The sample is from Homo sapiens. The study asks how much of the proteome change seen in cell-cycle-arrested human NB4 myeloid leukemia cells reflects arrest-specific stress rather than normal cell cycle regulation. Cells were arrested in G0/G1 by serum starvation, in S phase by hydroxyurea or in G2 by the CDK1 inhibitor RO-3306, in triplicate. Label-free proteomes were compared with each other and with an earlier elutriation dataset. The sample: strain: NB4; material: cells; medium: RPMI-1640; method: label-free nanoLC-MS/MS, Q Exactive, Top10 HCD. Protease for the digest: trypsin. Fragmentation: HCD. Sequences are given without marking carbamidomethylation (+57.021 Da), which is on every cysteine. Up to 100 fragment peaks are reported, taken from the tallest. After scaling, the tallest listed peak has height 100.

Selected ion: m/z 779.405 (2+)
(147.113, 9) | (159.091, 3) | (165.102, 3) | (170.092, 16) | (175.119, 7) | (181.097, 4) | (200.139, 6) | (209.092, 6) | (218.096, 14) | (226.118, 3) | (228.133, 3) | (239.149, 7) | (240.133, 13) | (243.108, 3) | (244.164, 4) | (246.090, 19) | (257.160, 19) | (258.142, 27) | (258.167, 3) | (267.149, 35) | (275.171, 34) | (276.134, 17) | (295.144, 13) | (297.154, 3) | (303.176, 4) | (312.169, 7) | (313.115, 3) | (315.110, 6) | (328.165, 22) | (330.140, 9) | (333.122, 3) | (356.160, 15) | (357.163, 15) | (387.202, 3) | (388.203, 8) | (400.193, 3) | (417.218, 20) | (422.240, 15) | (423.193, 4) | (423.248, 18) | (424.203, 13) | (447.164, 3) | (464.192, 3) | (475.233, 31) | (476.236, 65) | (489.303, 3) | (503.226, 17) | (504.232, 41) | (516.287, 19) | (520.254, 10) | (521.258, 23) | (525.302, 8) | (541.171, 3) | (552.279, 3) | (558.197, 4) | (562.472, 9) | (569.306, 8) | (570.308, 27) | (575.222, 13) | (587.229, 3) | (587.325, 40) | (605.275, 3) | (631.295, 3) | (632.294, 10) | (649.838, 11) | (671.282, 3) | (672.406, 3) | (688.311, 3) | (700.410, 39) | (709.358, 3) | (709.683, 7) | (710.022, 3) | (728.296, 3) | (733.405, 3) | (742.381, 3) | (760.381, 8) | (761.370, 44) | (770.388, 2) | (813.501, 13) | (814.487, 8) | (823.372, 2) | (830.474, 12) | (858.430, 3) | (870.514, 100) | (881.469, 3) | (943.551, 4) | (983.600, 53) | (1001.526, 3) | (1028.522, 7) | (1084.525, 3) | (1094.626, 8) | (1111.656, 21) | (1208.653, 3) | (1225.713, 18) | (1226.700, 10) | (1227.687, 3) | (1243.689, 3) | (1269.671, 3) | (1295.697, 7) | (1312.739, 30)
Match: NMSNQLGLLAVNQR [90%]
Modified residues: none
Calculated mass: 1556.8093 Da
Explained intensity: 37%
Cleavages seen: 12 of 13
Taxon: Homo sapiens
Neutral mass: 1556.795 Da
Peak labels: [(175.119, "y1"), (218.096, "a2"), (246.090, "b2"), (303.176, "y2"), (315.110, "b3-H2O"), (330.140, "internal SNQ"), (333.122, "b3"), (400.193, "y3-NH3"), (417.218, "y3"), (447.164, "b4"), (516.287, "y4"), (558.197, "b5-NH3"), (575.222, "b5"), (587.325, "y5"), (671.282, "b6-NH3"), (688.311, "b6"), (700.410, "y6"), (728.296, "b7-NH3"), (813.501, "y7"), (870.514, "y8"), (983.600, "y9"), (1094.626, "y10-NH3"), (1111.656, "y10"), (1225.713, "y11"), (1295.697, "y12-NH3"), (1312.739, "y12")]